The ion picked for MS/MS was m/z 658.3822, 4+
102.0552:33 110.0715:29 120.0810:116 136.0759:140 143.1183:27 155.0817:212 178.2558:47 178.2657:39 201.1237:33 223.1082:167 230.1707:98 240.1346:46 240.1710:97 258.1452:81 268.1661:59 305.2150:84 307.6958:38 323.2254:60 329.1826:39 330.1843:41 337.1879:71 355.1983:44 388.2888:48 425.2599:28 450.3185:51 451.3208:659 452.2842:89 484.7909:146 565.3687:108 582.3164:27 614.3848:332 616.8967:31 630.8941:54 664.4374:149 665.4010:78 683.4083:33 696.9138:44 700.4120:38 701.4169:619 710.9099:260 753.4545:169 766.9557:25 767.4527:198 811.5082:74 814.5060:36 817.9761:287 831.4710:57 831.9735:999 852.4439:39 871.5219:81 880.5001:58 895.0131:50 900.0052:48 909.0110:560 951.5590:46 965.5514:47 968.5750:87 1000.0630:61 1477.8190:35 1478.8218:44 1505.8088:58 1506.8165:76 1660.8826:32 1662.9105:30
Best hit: [TMTpro]-FLVFPRPVC[Carbamidomethyl]LEPGISYK[TMTpro] - 99%
Mods: a TMTpro tag on the N-terminus, carbamidomethylation on C9 and a TMTpro tag on K17; Calculated mass: 2629.4951 Da; Precursor mass error: +1.7 ppm; Matched intensity: 74%; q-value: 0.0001; Observed mass: 2629.500 Da; Order not fixed by the main ion series: P5-V8
Identified fragments:
102.0552 33 E immonium
110.0715 29 ?
120.0810 116 F immonium
136.0759 140 Y immonium
143.1183 27 ?
155.0817 212 internal PG
178.2558 47 ?
178.2657 39 ?
201.1237 33 internal IS
223.1082 167 ?
230.1707 98 ?
240.1346 46 internal GIS-18
240.1710 97 ?
258.1452 81 internal GIS
268.1661 59 internal PGI
305.2150 84 tag ion
307.6958 38 y2^2
323.2254 60 ?
329.1826 39 ?
330.1843 41 ?
337.1879 71 ?
355.1983 44 internal PGIS
388.2888 48 ?
425.2599 28 ?
450.3185 51 ?
451.3208 659 y1
452.2842 89 b1
484.7909 146 y6^2
565.3687 108 b2
582.3164 27 ?
614.3848 332 y2
616.8967 31 ?
630.8941 54 b8^2
664.4374 149 b3
665.4010 78 ?
683.4083 33 y3-18
696.9138 44 ?
700.4120 38 ?
701.4169 619 y3
710.9099 260 b9^2
753.4545 169 ?
766.9557 25 ?
767.4527 198 b10^2
811.5082 74 b4
814.5060 36 y4
817.9761 287 ?
831.4710 57 ?
831.9735 999 b11^2
852.4439 39 ?
871.5219 81 y5
880.5001 58 b12^2
895.0131 50 ?
900.0052 48 b13-18^2
909.0110 560 b13^2
951.5590 46 ?
965.5514 47 b14^2
968.5750 87 y6
1000.0630 61 b15-18^2
1477.8190 35 ?
1478.8218 44 ?
1505.8088 58 ?
1506.8165 76 ?
1660.8826 32 ?
1662.9105 30 ?

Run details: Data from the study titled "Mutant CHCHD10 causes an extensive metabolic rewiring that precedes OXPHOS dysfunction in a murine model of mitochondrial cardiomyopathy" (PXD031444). Sample from Mus musculus. Experimental condition: material: heart. The proteins underwent trypsin digestion. The spectra come from Orbitrap Fusion Lumos, and fragmentation was by HCD.